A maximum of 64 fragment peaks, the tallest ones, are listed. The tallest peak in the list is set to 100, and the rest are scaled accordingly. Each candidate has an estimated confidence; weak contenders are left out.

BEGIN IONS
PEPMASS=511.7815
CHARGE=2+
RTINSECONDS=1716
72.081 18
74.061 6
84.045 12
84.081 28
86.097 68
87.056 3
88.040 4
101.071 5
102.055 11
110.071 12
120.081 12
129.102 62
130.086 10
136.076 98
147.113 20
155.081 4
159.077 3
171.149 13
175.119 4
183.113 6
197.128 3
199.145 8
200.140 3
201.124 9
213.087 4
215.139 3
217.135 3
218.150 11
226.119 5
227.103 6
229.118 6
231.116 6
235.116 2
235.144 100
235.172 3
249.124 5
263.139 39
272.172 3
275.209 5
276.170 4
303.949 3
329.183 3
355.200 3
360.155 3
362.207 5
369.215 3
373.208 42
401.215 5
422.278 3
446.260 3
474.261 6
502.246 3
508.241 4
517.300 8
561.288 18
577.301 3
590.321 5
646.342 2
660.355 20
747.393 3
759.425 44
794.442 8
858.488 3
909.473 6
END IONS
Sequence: YVVVSTPEK at M+1, 0.90; IDGSLDFKK, 0.05
The evidence is split between these peptides.
PTMs: none
Formula: C47H76N10O15
Matched intensity: 69%
Residues the ladder does not order: P7-E8
Ion assignments under the best match:
72.081 → immonium V
74.061 → immonium T
84.045 → immonium E-H2O
84.081 → immonium K-NH3
102.055 → immonium E
129.102 → y1-H2O
130.086 → y1-NH3
136.076 → immonium Y
147.113 → y1
171.149 → int(VV-CO)
199.145 → int(VV)
227.103 → int(PE)
229.118 → y4-NH3²⁺
235.144 → a2
263.139 → b2
355.200 → y3-H2O
362.207 → b3
373.208 → y3
474.261 → y4
561.288 → y5
660.355 → y6
759.425 → y7
858.488 → y8

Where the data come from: Taxon: Mus musculus. Enzyme: trypsin. The spectra come from Q Exactive HF, and fragmentation was by HCD.